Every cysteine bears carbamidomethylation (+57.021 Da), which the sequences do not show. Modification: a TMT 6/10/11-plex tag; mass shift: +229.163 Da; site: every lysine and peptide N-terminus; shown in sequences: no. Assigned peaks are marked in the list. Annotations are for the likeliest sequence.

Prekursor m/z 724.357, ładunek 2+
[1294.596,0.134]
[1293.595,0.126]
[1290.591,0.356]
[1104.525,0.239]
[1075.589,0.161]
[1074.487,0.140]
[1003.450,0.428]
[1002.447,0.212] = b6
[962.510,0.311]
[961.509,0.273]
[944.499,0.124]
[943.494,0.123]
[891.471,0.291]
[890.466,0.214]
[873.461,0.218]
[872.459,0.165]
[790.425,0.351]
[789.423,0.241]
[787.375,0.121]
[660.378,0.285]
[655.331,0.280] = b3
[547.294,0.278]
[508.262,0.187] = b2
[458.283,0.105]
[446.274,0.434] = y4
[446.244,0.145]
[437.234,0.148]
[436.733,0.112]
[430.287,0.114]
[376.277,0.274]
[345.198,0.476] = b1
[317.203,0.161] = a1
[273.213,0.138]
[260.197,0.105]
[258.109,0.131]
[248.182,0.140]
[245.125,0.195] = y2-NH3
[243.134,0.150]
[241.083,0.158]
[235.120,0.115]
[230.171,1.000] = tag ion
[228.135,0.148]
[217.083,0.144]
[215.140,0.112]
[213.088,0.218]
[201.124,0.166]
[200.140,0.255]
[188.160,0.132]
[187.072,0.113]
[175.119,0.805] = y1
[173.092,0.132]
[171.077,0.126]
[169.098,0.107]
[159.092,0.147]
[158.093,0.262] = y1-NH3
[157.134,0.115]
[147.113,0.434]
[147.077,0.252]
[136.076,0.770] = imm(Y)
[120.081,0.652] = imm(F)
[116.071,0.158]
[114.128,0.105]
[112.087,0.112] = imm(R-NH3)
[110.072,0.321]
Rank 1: DYFMTDAISR (secure, 98%)
PTMs: only the fixed ones | Monoisotopic mass: 1446.7016 Da | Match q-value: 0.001 | Stretches of unproven order: M4-D6, A7-S9

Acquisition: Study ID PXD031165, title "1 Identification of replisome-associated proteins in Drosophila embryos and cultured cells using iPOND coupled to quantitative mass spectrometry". The sample originates from Drosophila melanogaster. The sample: extract: iPOND streptavidin pull-down of EdU-labelled nascent chromatin; multiplexed conditions: EdU pulse and thymidine chase replicates. Enzyme: trypsin. MS/MS fragmentation: HCD.